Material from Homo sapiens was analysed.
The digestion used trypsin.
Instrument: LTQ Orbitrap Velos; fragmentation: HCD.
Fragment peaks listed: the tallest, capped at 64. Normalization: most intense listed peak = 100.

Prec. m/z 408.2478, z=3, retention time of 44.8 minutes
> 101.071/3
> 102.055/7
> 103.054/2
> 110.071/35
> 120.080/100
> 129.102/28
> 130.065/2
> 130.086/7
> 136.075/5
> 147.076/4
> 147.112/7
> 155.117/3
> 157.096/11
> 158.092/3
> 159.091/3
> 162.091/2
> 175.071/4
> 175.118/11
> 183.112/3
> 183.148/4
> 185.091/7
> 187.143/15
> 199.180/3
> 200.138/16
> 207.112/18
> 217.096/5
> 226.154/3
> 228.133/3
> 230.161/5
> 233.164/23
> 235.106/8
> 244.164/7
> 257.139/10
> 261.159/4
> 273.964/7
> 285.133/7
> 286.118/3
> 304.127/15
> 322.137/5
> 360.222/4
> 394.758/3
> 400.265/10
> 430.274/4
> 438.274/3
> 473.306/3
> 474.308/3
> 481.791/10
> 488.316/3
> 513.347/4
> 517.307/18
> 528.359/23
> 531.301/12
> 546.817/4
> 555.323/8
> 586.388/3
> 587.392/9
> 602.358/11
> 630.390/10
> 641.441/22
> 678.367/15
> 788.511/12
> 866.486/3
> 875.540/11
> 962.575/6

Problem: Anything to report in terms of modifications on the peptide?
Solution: None.

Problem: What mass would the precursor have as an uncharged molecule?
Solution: M = (m/z − 1.00728) × 3 = 1221.722 Da.

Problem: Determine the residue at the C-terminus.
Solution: K, that is, lysine.

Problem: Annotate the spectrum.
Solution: 147.112 y1 +K, 244.164 y2 +P, 400.265 y3 +R, 528.359 y4 +K, 641.441 y5 +L, 788.511 y6 +F, 394.758 y6²⁺, 875.540 y7 +S, 438.274 y7²⁺, 962.575 y8 +S, 481.791 y8²⁺, 555.323 y9²⁺ +F, 261.159 b2 +LF, 129.102 y1-H2O, 130.086 y1-NH3, 226.154 y2-H2O, 546.817 y9-NH3²⁺, 233.164 a2, 147.076 internal SS-CO, 175.071 internal SS, 207.112 internal FS-CO, 217.096 internal FS-H2O, 235.106 internal FS, 304.127 internal FSS-H2O, 322.137 internal FSS, 120.080 immonium F

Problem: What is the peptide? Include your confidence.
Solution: LFSSFLKRPK - firm

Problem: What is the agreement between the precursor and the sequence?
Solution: Theory gives m/z 408.2484; the error is then -1.5 ppm.